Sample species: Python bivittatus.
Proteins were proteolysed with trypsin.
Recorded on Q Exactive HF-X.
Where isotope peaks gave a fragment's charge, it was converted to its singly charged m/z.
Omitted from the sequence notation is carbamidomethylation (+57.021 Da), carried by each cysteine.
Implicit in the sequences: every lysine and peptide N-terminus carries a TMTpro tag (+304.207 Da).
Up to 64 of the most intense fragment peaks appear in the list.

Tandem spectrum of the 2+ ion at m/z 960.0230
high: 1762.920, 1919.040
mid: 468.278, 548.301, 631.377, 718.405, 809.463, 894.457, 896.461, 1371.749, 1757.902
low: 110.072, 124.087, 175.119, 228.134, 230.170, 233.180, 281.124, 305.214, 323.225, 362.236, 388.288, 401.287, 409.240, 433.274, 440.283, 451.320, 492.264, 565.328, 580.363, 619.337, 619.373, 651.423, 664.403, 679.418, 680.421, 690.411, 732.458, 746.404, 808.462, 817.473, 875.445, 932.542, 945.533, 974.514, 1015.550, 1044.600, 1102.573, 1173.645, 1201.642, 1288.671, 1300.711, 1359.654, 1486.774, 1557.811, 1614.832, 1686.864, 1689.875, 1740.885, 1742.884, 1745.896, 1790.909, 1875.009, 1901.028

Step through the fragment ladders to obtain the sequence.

Neutral precursor mass: 1918.031 Da, from m/z 960.0230 at charge 2+.

y series (read from the C-terminus; start 19.018, water plus a proton):
y1 175.119: +156.101 = R
y3 401.287: +226.168 = a gap consistent with L/I + L/I
y5 631.377: +230.090 = tentatively E + T, or M + V, order unknown
y6 746.404: +115.027 = D
y7 875.445: +129.041 = E
y8 974.514: +99.069 = V
y9 1102.573: +128.059 = Q
y10 1201.642: +99.069 = V
y11 1300.711: +99.069 = V
y12 1371.749: +71.038 = A
y13 1486.774: +115.025 = D
y14 1557.811: +71.037 = A
From the last y ion to the intact peptide (MH+): 361.23 = G with the terminal +304.21

b series (read from the N-terminus; start 1.007, a proton):
b1 362.236: +361.229 = G with the terminal +304.21
b2 433.274: +71.038 = A
b3 548.301: +115.027 = D
b4 619.337: +71.036 = A
b5 718.405: +99.068 = V
b6 817.473: +99.068 = V
b7 945.533: +128.060 = Q
b8 1044.600: +99.067 = V
b9 1173.645: +129.045 = E
b10 1288.671: +115.026 = D

Reading, N- to C-terminus: GADAVVQVED[gap 230.090][gap 226.168]R (unresolved stretches are given as masses).

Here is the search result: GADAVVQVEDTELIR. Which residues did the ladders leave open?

The gap of 230.090 is TE, calculated 230.090.
The gap of 226.168 is LI, calculated 226.168.
Whole peptide: calculated 1918.033 Da, measured 1918.031.

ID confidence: 99%
Fragment matches: y_1+ +R at 175.119, y_3+ +LI at 401.287, y_5+ +TE at 631.377, y_6+ +D at 746.404, y_7+ +E at 875.445, y_8+ +V at 974.514, y_9+ +Q at 1102.573, y_10+ +V at 1201.642, y_11+ +V at 1300.711, y_12+ +A at 1371.749, y_13+ +D at 1486.774, y_14+ +A at 1557.811, b_1+ +G at 362.236, b_2+ +A at 433.274, b_3+ +D at 548.301, b_4+ +A at 619.337, b_5+ +V at 718.405, b_6+ +V at 817.473, b_7+ +Q at 945.533, b_8+ +V at 1044.600, b_9+ +E at 1173.645, b_10+ +D at 1288.671, a_5+ at 690.411, precursor+ at 1919.040, cleaved tag at 305.214